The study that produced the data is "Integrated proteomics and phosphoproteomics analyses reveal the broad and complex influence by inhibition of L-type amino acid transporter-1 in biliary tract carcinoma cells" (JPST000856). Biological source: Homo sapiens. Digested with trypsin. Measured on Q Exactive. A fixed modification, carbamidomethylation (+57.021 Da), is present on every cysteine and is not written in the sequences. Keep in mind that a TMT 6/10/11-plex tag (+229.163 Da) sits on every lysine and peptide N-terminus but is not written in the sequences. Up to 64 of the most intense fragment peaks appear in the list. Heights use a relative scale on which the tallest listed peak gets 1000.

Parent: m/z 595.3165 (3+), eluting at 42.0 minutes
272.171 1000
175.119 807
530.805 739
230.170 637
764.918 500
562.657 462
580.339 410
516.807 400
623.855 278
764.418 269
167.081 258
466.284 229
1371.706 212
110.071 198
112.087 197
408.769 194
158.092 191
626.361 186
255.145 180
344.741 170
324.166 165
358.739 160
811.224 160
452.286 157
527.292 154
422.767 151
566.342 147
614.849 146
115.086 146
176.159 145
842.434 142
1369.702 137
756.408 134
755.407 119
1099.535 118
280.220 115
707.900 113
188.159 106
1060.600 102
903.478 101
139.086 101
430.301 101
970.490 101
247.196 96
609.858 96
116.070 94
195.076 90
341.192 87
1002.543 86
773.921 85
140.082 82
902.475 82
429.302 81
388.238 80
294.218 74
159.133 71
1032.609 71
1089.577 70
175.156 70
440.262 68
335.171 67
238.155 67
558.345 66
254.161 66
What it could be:
1) KEQSEVSVS(+79.97)PR, very strong
Molecular formula: C67[13C]8H129N18[15N]2O27P | Error: -0.3 ppm | Intensity explained: 57% | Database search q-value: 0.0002 | From protein: Arginine/serine-rich coiled-coil protein 2 (RSRC2, Q7L4I2) | Position in protein: 24-34 | Taxon: Homo sapiens | Observed mass: 1782.928 Da | Residues the ladder does not order: V8-S9
Peak identities: 112.087 imm R-NH3; 158.092 y1-NH3; 175.119 y1; 230.170 cleaved tag; 254.161 y2-H2O; 255.145 y2-NH3; 272.171 y2; 294.218 b1^2; 341.192 y3-H3PO4; 358.739 b2^2; 422.767 b3^2; 440.262 y4-H3PO4; 466.284 b4^2; 527.292 y5-H3PO4; 530.805 b5^2; 562.657 precursor-H3PO4^3; 580.339 b6^2; 614.849 b7-H2O^2; 623.855 b7^2; 626.361 y6-H3PO4; 707.900 b9-H3PO4^2; 755.407 y7-H3PO4; 842.434 y8-H3PO4; 970.490 y9-H3PO4; 1032.609 a5; 1060.600 b5; 1099.535 y10-H3PO4